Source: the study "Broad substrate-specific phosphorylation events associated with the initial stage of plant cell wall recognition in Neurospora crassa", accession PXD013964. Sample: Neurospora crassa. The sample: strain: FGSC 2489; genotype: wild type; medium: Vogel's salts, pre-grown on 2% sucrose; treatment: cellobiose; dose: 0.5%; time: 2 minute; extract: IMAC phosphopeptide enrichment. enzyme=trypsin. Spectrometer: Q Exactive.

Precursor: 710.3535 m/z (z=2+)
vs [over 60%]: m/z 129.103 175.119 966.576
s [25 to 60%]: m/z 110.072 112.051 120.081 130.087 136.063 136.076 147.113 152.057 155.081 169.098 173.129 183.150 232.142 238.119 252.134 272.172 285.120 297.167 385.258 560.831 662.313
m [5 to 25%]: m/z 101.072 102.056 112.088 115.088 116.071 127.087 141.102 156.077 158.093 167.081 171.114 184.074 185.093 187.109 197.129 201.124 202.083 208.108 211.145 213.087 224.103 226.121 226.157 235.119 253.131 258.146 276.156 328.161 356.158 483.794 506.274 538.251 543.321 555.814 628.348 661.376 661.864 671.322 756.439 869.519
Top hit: SNT[Phospho]APIKQDIPR (98%)
Modified residues: phosphorylation on T3 | Formula: C57H99N18O22P | Calculated monoisotopic mass: 1418.6919 Da | Intensity explained: 30% | Bond coverage: 8 of 11 | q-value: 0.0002 | Source protein: DUF726 domain-containing protein (NCU02065, Q7SEZ8) | Protein positions: 856-867 | Species: Neurospora crassa | Order taken from the database: S1-N2, T3-A4, Q8-D9
Assigned peaks: y1+ at 175.119, y2+ at 272.172, y3+ at 385.258, y5+ at 628.348, y6+ at 756.439, y7+ at 869.519, y8+ at 966.576, y8++ at 483.794, b2+ at 202.083, y1-NH3+ at 158.093, y10-H3PO4++ at 560.831, b2-H2O+ at 184.074, b3-H3PO4+ at 285.120, b4-H3PO4+ at 356.158, precursor-H3PO4++ at 661.376, Imm-Q at 101.072, Imm-R-NH3 at 112.088